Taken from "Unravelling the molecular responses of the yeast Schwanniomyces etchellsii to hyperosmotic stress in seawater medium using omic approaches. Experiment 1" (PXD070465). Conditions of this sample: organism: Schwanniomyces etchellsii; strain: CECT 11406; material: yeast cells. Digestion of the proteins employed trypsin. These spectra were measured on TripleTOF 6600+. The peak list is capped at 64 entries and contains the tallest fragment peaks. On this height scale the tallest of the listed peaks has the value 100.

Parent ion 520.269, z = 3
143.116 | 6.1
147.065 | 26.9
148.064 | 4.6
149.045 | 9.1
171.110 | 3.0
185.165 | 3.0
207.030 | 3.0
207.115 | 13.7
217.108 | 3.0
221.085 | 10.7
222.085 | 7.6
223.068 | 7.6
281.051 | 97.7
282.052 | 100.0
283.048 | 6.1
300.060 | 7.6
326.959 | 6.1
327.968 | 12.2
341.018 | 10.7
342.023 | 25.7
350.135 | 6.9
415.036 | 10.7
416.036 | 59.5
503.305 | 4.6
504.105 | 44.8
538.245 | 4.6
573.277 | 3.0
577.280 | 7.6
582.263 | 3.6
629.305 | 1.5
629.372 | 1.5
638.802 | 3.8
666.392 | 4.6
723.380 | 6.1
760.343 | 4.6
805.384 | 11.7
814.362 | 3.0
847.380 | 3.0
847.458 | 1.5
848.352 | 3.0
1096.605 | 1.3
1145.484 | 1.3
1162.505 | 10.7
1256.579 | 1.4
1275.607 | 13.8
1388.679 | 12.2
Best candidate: GLILSDISHTSMER - 0.90
Modified residues: none
Theoretical neutral mass: 1557.7821 Da
Stretches of unproven order: G1-L2, D6-I7, H9-R14
What each peak is:
| m/z | ion |
|---|---|
| 143.116 | a2 |
| 171.110 | b2 |
| 538.245 | y9 2+ |
| 629.305 | y11-H2O 2+ |
| 760.343 | y6 |
| 847.380 | y7 |
| 1145.484 | y10-NH3 |
| 1162.505 | y10 |
| 1275.607 | y11 |
| 1388.679 | y12 |